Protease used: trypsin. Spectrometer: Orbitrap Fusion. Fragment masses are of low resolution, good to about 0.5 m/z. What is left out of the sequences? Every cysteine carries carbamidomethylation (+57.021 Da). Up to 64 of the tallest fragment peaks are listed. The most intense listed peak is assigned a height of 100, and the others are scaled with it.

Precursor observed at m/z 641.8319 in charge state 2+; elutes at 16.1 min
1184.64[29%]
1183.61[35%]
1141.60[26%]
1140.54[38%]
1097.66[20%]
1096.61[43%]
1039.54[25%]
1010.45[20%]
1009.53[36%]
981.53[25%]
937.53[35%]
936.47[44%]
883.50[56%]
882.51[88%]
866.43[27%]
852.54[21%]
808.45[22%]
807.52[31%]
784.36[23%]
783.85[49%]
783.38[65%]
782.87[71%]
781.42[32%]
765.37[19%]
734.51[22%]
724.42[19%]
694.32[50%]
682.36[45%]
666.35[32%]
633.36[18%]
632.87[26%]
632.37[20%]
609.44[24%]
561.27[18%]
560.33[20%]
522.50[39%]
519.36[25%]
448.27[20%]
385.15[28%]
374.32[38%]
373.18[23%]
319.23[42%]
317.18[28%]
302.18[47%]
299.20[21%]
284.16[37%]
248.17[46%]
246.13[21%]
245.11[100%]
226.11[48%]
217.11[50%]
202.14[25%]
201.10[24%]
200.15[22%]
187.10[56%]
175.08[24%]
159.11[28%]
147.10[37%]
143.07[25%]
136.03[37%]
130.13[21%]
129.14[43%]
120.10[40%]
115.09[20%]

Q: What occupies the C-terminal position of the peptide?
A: Lysine [K].

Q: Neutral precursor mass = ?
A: Mass (neutral) 1281.649 Da, computed as (m/z − 1.00728) × 2.

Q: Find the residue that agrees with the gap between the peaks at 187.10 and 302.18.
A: The interval measures 115.08 and matches aspartate (D), residue mass 115.03.

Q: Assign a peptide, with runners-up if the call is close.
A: VSDVTVYAEATK
Reliability: 0.99

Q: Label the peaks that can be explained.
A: 129.14 y1-H2O | 136.03 imm(Y) | 147.10 y1 | 159.11 a2 | 187.10 b2 | 248.17 y2 | 284.16 b3-H2O | 302.18 b3 | 319.23 y3 | 373.18 a4 | 448.27 y4 | 519.36 y5 | 632.87 precursor-H2O++ | 682.36 y6 | 781.42 y7 | 882.51 y8 | 883.50 y8 M+1 | 981.53 y9 | 1096.61 y10 | 1097.66 y10 M+1 | 1183.61 y11 | 1184.64 y11 M+1

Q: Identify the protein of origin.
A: CBS domain containing protein (Nmar_0764, A9A4H1), residues 71 to 82.

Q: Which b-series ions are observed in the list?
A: b2 and b3.

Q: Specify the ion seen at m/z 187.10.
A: Peak m/z 187.10 -> b2: the first 2 residues (VS), charge 1+.